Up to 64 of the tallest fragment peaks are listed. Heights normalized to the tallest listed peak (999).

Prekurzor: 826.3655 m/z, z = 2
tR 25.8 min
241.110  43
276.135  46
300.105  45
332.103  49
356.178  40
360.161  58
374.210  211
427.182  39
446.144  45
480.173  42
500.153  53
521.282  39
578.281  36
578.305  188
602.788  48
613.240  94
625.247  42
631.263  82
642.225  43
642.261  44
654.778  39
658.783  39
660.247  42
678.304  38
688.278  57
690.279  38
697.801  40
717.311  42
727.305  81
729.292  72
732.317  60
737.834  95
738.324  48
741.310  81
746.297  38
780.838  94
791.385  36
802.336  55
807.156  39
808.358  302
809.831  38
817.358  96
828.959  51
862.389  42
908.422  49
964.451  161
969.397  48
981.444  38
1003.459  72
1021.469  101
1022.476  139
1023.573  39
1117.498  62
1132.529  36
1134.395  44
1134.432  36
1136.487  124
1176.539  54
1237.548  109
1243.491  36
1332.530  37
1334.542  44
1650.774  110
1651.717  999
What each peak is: int. GFA at 276.135; y3 at 374.210; y4 at 521.282; y5 at 578.305; b6-18 at 613.240; b6 at 631.263; b7 at 688.278; y14-18^2 at 732.317; y14^2 at 741.310; y7 at 808.358; precursor-18^2 at 817.358; y9 at 964.451; y10-18 at 1003.459; y10 at 1021.469; y11 at 1136.487; y12 at 1237.548; y13-18 at 1334.542; precursor at 1651.717
Proposed peptide: GLEDTDGGVDDGFAQR
P(correct): 99%
Modified residues: none
Theoretical neutral mass: 1650.7122 Da
Precursor mass error: +2.6 ppm
Share of listed intensity explained: 55%
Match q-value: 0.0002
Protein's organism: Caulobacter vibrioides
Observed mass: 1650.716 Da
Residues the ladder does not order: G1-L2, E3-D4, G8-V9, A14-R16

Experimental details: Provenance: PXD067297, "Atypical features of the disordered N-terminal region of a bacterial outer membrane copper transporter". The sample was prepared from Caulobacter vibrioides NA1000. Sample conditions: strain: NA1000; medium: PYE. The protease here was trypsin. MS used: timsTOF Pro.